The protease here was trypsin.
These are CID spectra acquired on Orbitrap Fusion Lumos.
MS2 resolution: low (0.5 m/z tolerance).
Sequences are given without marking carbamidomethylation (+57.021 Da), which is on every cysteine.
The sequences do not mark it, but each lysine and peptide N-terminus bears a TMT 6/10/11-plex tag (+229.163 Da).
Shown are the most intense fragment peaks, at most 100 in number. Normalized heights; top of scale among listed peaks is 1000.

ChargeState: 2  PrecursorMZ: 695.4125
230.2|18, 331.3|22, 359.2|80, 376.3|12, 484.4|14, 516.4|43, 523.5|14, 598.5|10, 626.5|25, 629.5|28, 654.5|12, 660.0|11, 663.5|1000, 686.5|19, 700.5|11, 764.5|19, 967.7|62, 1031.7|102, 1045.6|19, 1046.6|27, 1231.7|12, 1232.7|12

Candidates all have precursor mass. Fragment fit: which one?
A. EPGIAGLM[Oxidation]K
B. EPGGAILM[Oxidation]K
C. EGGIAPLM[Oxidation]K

It is A, EPGIAGLM[Oxidation]K.

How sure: almost certain
Peaks accounted for: 331.3 (a1); 359.2 (b1); 376.3 (y1); 516.4 (y8²⁺); 626.5 (b4); 1031.7 (y8)